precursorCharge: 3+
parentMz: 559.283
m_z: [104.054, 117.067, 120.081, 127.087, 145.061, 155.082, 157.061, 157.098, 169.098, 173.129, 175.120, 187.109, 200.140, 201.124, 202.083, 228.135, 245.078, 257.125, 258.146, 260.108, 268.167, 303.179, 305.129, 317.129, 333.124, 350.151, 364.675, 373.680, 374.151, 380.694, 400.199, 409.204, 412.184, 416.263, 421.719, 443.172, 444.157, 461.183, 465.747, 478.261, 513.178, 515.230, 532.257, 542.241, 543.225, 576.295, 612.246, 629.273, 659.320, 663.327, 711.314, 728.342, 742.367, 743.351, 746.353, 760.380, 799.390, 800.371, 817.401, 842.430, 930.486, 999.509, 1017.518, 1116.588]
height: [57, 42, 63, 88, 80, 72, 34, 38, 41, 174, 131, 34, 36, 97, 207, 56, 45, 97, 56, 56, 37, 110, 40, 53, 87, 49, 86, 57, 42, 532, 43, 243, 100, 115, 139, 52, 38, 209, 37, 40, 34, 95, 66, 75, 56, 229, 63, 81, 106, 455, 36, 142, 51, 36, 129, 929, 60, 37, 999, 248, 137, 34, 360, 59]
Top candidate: SGGMQVVSLGPSC[Carbamidomethyl]LQR
ID confidence: firm, 99%
Other possibilities: none in contention
PTMs: carbamidomethylation on C13
Formula: C68H118N22O23S2
Theoretical neutral mass: 1674.8182 Da
Intensity explained: 83%
Protein match: Metalloendopeptidase (ASTL, A0AAA9SZV8)
Annotated peaks:
ion	m/z
imm M	104.054
a2	117.067
internal GP-CO	127.087
b2	145.061
internal GP	155.082
internal VS-H2O	169.098
internal SL-CO	173.129
y1	175.120
internal VS	187.109
internal QV-CO	200.140
internal SL	201.124
b3	202.083
internal QV	228.135
internal SLG	258.146
internal MQ	260.108
internal LGP	268.167
y2	303.179
a4	305.129
internal GMQ	317.129
b4	333.124
internal GGMQ	374.151
y6^2	380.694
y7-H2O^2	400.199
y7^2	409.204
y3	416.263
b5-H2O	443.172
b5-NH3	444.157
b5	461.183
y8^2	465.747
b6-H2O	542.241
b6-NH3	543.225
y4	576.295
b7	659.320
y5	663.327
b8-H2O	728.342
y6-H2O	742.367
y6-NH3	743.351
b8	746.353
y6	760.380
y7-H2O	799.390
y7-NH3	800.371
y7	817.401
y8	930.486
y9-H2O	999.509
y9	1017.518
y10	1116.588

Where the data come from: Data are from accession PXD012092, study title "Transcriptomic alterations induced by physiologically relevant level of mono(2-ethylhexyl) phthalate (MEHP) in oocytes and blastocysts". The material is from Bos taurus. Experimental condition: material: in vitro matured oocytes (pool of 200). Peptides were produced with trypsin as the protease. Run on Q Exactive.